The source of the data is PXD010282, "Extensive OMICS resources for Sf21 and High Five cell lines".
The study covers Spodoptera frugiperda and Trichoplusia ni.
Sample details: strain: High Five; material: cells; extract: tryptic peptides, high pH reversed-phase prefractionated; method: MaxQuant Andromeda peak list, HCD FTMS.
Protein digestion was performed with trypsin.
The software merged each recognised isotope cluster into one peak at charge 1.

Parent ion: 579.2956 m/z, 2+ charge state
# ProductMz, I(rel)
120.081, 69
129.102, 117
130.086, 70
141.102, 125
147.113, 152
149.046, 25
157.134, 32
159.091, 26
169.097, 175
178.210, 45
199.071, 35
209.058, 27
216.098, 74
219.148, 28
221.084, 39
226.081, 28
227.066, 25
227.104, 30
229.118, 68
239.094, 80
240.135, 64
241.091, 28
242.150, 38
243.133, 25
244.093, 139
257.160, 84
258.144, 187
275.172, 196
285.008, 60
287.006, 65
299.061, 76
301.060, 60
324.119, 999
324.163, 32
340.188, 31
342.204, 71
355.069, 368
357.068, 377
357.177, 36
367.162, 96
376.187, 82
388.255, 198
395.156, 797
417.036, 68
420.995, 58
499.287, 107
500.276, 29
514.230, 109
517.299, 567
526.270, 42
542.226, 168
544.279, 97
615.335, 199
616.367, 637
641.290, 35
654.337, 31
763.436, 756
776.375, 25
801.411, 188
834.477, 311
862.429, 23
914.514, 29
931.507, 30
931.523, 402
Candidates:
1. [Gln->pyro-Glu]-QDPAFVEIQK (0.99)
Modifications: cyclisation to pyroglutamate on the N-terminus
Monoisotopic mass: 1156.5764 Da
Precursor error: +0.2 ppm
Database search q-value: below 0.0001
Order not fixed by the main ion series: Q1-D2
Annotated peaks: 120.081 is imm F, 129.102 is y1-H2O, 130.086 is y1-NH3, 141.102 is internal-PA-CO, 147.113 is y1, 169.097 is internal-PA, 199.071 is a2, 209.058 is b2-H2O, 227.066 is b2, 229.118 is internal-VE, 242.150 is internal-IQ, 243.133 is internal-EI, 257.160 is y2-H2O, 258.144 is y2-NH3, 275.172 is y2, 324.119 is b3, 342.204 is internal-VEI, 367.162 is a4, 376.187 is internal-FVE, 388.255 is y3, 395.156 is b4, 499.287 is y4-H2O, 500.276 is y4-NH3, 514.230 is a5, 517.299 is y4, 542.226 is b5, 544.279 is internal-PAFVE, 616.367 is y5, 641.290 is b6, 763.436 is y6, 834.477 is y7, 931.523 is y8